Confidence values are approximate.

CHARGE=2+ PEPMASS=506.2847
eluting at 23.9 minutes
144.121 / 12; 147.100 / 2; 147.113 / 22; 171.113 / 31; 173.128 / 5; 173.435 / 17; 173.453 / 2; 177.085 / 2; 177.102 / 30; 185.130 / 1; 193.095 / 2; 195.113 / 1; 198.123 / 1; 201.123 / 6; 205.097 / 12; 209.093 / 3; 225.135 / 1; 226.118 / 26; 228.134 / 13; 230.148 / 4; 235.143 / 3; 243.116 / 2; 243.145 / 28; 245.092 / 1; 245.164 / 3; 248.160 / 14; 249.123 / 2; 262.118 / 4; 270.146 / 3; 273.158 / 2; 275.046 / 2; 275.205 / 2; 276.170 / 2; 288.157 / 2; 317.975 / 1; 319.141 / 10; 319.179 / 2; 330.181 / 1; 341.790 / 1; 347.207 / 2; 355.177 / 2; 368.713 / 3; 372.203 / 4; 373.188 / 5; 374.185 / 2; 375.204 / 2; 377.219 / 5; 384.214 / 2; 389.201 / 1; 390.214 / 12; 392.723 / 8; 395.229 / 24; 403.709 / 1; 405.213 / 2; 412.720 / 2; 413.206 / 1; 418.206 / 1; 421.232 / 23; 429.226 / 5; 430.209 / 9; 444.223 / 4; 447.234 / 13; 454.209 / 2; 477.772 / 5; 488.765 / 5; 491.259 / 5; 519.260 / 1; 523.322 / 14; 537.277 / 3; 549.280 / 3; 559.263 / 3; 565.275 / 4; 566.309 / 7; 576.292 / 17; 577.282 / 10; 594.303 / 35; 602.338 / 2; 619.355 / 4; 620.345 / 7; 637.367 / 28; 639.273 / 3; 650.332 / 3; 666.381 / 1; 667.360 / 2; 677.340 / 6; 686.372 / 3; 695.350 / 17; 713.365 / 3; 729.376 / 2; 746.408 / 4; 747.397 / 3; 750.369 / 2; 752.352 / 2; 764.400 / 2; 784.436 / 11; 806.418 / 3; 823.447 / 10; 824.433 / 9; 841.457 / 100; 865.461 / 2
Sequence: GIGFNKFTK [almost certain]
Mods: none | Calculated monoisotopic mass: 1010.5549 Da | Mass error: -0.1 ppm | Intensity explained: 61% | Bond coverage: 8 of 8 | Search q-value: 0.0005 | Organism: Clostridioides difficile | Measured neutral mass: 1010.555 Da | Order taken from the database: none
Labelled peaks: y1 = 147.113; b2 = 171.113; int(GF-CO) = 177.102; int(GF) = 205.097; b3 = 228.134; y2-H2O = 230.148; int(NK) = 243.145; y2 = 248.160; int(FT) = 249.123; int(FN) = 262.118; int(KF) = 276.170; int(GFN) = 319.141; a4 = 347.207; b4 = 375.204; y3-H2O = 377.219; int(FNK) = 390.214; y6^2 = 392.723; y3 = 395.229; y7-NH3^2 = 412.720; y7^2 = 421.232; int(GFNK) = 447.234; y8^2 = 477.772; int(NKFT) = 491.259; y4 = 523.322; y5-H2O = 619.355; y5-NH3 = 620.345; y5 = 637.367; y6 = 784.436; y7-H2O = 823.447; y7-NH3 = 824.433; y7 = 841.457; b8 = 865.461

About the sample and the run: The biological material was derived from Clostridioides difficile 630. RNA-binding proteins of Clostridium difficile strain 630 were captured from cell lysate with biotinylated bait RNAs on streptavidin beads and identified by mass spectrometry. Sample details: strain: 630; material: cell lysate; extract: RNA-bait pull-down eluate (streptavidin beads). The proteins had been digested by trypsin. The peptide ions were fragmented by HCD; the mass spectrometer was Orbitrap Fusion.